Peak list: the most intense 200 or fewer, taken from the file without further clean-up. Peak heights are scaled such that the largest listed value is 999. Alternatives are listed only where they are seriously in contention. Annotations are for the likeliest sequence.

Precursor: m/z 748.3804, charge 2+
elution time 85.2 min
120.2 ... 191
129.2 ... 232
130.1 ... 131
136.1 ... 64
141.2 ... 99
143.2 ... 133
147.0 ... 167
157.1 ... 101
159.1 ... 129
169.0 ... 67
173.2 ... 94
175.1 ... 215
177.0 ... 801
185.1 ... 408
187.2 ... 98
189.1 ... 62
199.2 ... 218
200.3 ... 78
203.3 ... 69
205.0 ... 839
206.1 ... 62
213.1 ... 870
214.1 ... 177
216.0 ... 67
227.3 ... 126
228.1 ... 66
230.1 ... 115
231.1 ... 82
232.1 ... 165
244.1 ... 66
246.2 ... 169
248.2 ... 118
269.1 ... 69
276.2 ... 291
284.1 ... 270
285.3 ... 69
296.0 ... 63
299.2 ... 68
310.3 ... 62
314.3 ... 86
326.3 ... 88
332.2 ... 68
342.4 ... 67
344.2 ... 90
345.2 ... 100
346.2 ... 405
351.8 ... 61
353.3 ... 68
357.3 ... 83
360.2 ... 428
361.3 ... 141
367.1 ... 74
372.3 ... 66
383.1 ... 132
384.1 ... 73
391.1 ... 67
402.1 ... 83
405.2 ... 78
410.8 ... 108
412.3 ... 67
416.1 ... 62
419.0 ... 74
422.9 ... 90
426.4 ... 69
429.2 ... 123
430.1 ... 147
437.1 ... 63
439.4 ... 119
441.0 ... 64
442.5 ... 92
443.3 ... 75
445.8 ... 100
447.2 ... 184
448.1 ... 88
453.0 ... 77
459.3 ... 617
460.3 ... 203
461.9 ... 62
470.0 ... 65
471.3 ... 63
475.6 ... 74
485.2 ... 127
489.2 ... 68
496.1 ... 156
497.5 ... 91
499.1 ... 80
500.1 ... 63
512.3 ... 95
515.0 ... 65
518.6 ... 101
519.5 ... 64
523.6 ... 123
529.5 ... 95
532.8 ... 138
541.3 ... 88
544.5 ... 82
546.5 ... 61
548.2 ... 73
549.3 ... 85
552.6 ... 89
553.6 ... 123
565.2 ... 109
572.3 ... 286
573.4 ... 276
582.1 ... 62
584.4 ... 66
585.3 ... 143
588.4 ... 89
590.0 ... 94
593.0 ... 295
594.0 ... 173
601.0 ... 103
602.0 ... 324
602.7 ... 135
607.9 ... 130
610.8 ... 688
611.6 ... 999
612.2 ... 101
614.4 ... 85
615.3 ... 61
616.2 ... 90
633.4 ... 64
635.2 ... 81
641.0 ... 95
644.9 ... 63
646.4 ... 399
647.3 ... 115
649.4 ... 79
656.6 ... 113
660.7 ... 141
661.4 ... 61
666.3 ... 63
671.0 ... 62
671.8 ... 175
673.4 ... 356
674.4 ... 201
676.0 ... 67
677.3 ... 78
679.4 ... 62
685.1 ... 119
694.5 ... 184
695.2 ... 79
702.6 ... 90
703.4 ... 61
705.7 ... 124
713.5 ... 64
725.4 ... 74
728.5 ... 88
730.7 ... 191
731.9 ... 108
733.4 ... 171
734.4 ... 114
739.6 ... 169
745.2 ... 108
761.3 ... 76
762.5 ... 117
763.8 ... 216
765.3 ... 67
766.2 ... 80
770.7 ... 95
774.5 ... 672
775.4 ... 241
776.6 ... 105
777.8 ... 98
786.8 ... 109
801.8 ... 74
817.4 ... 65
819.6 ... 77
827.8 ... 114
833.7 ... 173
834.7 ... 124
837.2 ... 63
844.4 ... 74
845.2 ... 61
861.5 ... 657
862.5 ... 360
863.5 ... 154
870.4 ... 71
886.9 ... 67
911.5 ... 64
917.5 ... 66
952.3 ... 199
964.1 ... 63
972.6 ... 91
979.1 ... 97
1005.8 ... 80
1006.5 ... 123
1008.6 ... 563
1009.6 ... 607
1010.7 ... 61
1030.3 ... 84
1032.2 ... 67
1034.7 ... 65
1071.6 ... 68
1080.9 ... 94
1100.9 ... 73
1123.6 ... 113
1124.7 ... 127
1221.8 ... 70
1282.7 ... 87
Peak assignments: b2 = 205.0; a2 = 177.0; y11++ = 610.8; y7 = 774.5; y8 = 861.5; y4 = 459.3; y9 = 1008.6; y3 = 346.2; y12++ = 646.4; y8 isotope = 862.5; y6 = 673.4; b3 = 276.2; y5 = 572.3; y7 isotope = 775.4; y1 = 175.1; y4 isotope = 460.3; y6 isotope = 674.4; imm F = 120.2; precursor-H2O++ = 739.6; y2 = 232.1; a3 = 248.2; y10 = 1123.6; y1-H2O = 157.1; a4 = 345.2; b6 = 635.2
ID: GFAPDFSTTLLNGR 0.99
Elemental formula: C67H102N18O21; Calculated mass: 1494.7467 Da; Error: -0.3 ppm; Bonds covered: 12 of 13; Observed mass: 1494.746 Da; Order taken from the database: G1-F2

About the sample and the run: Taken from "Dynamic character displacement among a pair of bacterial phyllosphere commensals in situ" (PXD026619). Species in the dataset: Rhizobium sp. Leaf68 and Sphingomonas sp. Leaf257. Protein digestion was performed with trypsin. The fragmentation method was HCD, and the measurements were made on Orbitrap Fusion. Fragment masses are of low resolution, good to about 0.5 m/z.